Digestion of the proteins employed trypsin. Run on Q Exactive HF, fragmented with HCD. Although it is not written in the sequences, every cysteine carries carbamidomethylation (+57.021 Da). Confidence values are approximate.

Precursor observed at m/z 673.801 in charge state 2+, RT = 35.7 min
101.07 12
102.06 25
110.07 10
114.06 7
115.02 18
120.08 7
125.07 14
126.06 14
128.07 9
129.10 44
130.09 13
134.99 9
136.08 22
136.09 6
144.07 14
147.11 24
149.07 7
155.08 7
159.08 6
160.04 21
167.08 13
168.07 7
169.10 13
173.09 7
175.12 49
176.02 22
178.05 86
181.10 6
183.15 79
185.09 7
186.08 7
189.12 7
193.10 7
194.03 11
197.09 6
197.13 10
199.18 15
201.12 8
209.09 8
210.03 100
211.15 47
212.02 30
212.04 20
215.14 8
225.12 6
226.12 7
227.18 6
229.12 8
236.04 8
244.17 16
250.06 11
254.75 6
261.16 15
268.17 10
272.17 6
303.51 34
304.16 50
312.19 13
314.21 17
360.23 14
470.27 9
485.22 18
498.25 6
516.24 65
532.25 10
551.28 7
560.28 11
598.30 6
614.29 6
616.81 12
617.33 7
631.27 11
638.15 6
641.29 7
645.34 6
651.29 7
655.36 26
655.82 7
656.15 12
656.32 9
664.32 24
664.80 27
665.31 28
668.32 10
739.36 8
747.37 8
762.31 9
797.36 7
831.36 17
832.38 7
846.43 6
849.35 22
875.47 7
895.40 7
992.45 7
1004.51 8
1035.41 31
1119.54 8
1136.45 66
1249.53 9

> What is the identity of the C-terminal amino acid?
Arginine [R].

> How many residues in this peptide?
It has 12 residues.

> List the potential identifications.
PLTGESMDPDER
Confidence: 99%

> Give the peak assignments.
- imm(E), 102.06
- y1, 175.12
- a2, 183.15
- b2, 211.15
- y2, 304.16
- b3, 312.19
- b5, 498.25
- y4, 516.24
- y5, 631.27
- p-18^2+, 664.80
- y6, 762.31
- b8, 831.36
- y7, 849.35
- y9, 1035.41
- y10, 1136.45
- y11, 1249.53